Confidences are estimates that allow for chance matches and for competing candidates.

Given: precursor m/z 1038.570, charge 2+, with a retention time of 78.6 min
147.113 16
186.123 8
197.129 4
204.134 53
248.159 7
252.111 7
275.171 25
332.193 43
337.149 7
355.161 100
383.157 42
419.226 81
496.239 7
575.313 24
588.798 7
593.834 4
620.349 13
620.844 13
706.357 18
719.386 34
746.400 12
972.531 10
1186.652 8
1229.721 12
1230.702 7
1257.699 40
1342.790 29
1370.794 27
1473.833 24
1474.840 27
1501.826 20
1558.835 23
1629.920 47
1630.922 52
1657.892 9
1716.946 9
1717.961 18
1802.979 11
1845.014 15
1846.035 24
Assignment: GVTSAFRPGVLTALMGVSGAGK [99%]
Chemical formula: C91H154N26O27S
Calculated mass: 2075.1197 Da
Intensity explained: 69%
Cleavages seen: 12 of 21
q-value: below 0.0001
What each peak is:
147.113 16 y(1)
186.123 8 y(2)-18
197.129 4 ?
204.134 53 y(2)
248.159 7 ?
252.111 7 ?
275.171 25 y(3)
332.193 43 y(4)
337.149 7 ?
355.161 100 ?
383.157 42 ?
419.226 81 y(5)
496.239 7 ?
575.313 24 y(7)
588.798 7 ?
593.834 4 b(12)^2
620.349 13 b(13)-18^2
620.844 13 b(13)-17^2
706.357 18 y(8)
719.386 34 b(7)
746.400 12 ?
972.531 10 b(10)
1186.652 8 b(12)
1229.721 12 ?
1230.702 7 ?
1257.699 40 b(13)
1342.790 29 a(14)
1370.794 27 b(14)
1473.833 24 a(15)
1474.840 27 a(15)+i
1501.826 20 b(15)
1558.835 23 b(16)
1629.920 47 a(17)
1630.922 52 a(17)+i
1657.892 9 b(17)
1716.946 9 ?
1717.961 18 ?
1802.979 11 ?
1845.014 15 ?
1846.035 24 ?

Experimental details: This one is from Arabidopsis thaliana. The sample: strain: Col-0; material: roots; treatment: naphthyl acetic acid; dose: 5 µM; time: 3 days after treatment (17 days growth); medium: 0.3x Murashige and Skoog, 1% sucrose, liquid; extract: anti-GFP co-immunoprecipitation of crosslinked microsomes. Digested with trypsin. The mass spectrometer was Q Exactive.